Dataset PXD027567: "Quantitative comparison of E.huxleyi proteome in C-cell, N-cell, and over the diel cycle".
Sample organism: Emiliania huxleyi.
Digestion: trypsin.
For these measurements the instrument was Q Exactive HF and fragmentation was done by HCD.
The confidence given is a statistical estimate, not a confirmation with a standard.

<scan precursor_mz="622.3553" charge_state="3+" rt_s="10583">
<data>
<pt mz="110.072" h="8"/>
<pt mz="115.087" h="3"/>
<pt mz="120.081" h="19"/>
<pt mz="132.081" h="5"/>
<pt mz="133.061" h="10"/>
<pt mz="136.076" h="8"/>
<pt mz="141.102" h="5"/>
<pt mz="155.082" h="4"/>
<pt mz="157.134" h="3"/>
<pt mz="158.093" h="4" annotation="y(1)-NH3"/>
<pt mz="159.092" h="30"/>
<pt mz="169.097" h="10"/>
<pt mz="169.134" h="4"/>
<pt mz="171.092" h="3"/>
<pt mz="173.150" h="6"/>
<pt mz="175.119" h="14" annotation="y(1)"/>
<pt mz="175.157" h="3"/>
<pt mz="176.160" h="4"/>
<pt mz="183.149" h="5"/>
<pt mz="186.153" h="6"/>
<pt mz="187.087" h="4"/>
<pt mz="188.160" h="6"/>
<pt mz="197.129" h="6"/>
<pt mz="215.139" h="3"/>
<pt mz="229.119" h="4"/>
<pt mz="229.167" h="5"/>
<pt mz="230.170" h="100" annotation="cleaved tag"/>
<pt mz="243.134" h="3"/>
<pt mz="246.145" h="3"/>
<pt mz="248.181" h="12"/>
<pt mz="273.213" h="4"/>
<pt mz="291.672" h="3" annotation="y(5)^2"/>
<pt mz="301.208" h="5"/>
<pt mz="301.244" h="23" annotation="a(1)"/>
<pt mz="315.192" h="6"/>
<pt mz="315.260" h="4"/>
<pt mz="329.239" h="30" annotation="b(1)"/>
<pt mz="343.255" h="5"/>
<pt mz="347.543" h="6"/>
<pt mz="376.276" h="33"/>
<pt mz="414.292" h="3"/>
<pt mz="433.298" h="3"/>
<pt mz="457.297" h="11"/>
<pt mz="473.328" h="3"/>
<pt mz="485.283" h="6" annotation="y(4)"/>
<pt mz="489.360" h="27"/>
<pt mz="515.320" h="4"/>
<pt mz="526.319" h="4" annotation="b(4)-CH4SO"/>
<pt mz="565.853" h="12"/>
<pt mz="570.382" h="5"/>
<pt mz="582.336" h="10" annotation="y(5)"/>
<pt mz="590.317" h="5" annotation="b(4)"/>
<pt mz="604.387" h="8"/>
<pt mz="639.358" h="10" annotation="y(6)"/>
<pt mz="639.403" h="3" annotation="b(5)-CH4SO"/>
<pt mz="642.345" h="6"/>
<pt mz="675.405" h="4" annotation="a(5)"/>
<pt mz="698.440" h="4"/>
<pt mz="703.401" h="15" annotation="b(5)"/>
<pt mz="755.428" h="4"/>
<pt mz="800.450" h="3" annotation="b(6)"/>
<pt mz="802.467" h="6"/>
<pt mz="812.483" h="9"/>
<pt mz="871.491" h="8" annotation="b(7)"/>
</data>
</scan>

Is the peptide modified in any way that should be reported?
Yes, specifically a TMT 6/10/11-plex tag on the N-terminus and oxidation on M2.

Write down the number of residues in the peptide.
16 amino acid residues.

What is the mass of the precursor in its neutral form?
From (m/z − 1.00728) × 3 we get 1864.044 Da.

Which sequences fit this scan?
(tmt)-VM(ox)GGLPAIEIGPPVNR
Probability correct: 0.99

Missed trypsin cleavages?
Zero.